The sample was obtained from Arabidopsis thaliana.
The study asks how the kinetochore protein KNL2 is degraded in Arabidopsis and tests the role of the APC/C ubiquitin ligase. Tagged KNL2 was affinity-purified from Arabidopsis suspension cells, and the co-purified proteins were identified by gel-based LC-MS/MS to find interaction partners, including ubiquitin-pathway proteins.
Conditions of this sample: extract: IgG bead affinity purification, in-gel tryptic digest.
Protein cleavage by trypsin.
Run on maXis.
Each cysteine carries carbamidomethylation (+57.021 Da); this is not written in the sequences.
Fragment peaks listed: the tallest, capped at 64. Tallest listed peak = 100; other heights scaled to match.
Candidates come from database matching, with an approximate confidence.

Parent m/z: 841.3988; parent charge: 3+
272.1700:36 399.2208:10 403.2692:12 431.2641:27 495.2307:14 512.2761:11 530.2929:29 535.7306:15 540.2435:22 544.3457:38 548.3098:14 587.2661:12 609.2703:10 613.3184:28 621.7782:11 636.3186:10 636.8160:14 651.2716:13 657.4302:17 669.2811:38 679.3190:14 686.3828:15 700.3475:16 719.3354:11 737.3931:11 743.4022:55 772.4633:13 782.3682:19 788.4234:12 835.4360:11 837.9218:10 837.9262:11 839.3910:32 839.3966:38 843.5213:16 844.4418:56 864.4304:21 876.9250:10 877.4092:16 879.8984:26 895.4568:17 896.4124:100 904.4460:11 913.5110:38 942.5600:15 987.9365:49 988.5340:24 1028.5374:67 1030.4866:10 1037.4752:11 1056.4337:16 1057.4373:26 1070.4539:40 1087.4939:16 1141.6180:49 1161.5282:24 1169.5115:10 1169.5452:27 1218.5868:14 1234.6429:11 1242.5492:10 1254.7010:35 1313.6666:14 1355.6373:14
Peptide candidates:
#1 LSFTVSEPEDLLLCGGLESYDR with a sodium ion in place of a proton (+21.982 Da); the site is not settled (confidence 90%)
Neutral mass: 2521.175 Da
Assigned peaks:
- y4, 540.24
- y5, 669.28
- y6, 782.37
- y7, 839.39
- y8, 896.41
- y9, 1056.43
- y10, 1169.51
- y15(2+), 879.90
- y17(2+), 987.94
- y18(2+), 1037.48
- y20(2+), 1161.53
- b5, 548.31
- y5-H2O, 651.27
- b5-H2O, 530.29